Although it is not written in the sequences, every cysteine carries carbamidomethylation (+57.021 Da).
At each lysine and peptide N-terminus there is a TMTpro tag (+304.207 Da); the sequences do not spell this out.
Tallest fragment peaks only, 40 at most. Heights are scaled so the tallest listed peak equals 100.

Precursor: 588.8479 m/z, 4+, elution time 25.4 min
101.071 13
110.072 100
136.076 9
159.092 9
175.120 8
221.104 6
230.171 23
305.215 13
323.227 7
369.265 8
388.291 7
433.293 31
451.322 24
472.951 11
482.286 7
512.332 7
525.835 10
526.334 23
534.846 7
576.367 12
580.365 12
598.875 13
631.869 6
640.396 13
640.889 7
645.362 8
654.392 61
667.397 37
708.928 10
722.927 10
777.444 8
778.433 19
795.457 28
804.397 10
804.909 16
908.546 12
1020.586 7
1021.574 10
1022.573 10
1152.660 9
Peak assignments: {"451.32": "y1 +K", "580.37": "y2 +E", "667.40": "y3 +S", "795.46": "y4 +Q", "908.55": "y5 +I", "369.27": "b1^2+ +K", "433.29": "b2^2+ +Q", "526.33": "b3^2+ +W", "654.39": "b5^2+ +QQ", "722.93": "b6^2+ +H", "482.29": "b6^3+", "777.44": "y4-18", "778.43": "y4-17", "101.07": "imm(Q)", "110.07": "imm(H)", "159.09": "imm(W)", "305.22": "whole tag"}
Candidate: KQWQQHIQSEK [99%]
Mods: only the fixed ones
Precursor mass error: +4.0 ppm
Share of listed intensity explained: 65%
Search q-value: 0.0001
Source protein: Zinc finger CCCH type containing 7B (Zc3h7b, F8VPP8)
Order taken from the database: none

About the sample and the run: The biological material was derived from Mus musculus. Conditions of this sample: material: medial prefrontal cortex. Proteins were cut into peptides with trypsin. For these measurements the instrument was Orbitrap Fusion Lumos.